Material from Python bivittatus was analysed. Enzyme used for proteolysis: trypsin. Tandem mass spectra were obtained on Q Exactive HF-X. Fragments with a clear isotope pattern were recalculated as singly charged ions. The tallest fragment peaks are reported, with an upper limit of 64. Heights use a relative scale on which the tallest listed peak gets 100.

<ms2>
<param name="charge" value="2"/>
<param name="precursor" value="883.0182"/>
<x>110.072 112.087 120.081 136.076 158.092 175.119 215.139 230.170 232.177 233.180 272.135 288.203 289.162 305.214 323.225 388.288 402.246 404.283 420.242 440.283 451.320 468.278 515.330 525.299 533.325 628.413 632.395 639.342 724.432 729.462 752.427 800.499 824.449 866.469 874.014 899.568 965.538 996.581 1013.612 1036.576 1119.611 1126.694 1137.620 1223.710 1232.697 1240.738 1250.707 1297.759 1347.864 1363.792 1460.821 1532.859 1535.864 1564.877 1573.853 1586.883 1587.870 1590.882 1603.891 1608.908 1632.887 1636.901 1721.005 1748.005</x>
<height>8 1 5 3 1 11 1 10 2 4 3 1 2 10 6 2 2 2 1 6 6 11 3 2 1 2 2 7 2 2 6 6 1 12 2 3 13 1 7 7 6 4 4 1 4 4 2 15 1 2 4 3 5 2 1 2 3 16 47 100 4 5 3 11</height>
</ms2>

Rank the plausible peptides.
(tmtpro)-YGNINVATLLLNR (0.99)

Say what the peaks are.
1297.759: y12+; 965.538: b6+; 866.469: b5+; 175.119: y1+; 468.278: b1+; 305.214: tag ion; 639.342: b3+; 1013.612: y9+; 1036.576: b7+; 752.427: b4+; 440.283: a1+; 1119.611: b8-H2O+; 800.499: y7+; 1137.620: b8+; 1126.694: y10+; 1240.738: y11+; 1232.697: b9-H2O+; 272.135: y2-NH3+; 136.076: imm Y; 515.330: y4+; 899.568: y8+; 628.413: y5+; 1250.707: b9+; 1363.792: b10+; 874.014: prec-H2O++; 729.462: y6+; 525.299: b2+; 402.246: y3+; 724.432: a4+; 289.162: y2+; 158.092: y1-NH3+; 996.581: y9-NH3+; 1223.710: y11-NH3+; 112.087: imm R-NH3

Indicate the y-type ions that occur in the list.
y1, y2, y3, y4, y5, y6, y7, y8, y9, y10, y11 and y12.

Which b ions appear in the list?
b1, b2, b3, b4, b5, b6, b7, b8, b9 and b10.

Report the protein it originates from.
Ankyrin-3 isoform X22 (ANK3, A0A9F5N0V8), residues 245 to 257.